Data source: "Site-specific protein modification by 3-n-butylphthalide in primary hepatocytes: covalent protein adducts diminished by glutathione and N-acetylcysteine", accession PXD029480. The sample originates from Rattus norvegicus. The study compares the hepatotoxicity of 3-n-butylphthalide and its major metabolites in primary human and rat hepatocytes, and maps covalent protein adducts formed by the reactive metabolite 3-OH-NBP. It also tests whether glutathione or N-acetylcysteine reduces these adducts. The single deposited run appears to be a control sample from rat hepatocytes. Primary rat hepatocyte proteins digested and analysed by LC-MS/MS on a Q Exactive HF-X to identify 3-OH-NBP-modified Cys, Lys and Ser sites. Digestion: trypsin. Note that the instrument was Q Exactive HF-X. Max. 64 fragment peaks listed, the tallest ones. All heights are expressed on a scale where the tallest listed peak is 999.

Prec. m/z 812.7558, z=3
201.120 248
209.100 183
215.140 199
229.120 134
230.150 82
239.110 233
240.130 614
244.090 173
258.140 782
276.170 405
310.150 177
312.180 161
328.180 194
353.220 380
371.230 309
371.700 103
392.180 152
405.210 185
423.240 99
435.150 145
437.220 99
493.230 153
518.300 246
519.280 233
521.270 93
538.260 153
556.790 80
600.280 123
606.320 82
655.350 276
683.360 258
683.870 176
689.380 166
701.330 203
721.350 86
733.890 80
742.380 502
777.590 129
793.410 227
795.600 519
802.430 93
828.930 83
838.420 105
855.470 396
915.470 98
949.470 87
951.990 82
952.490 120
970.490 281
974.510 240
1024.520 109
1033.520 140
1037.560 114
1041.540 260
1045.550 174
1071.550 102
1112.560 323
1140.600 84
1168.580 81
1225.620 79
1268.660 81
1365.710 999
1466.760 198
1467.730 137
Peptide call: no reliable match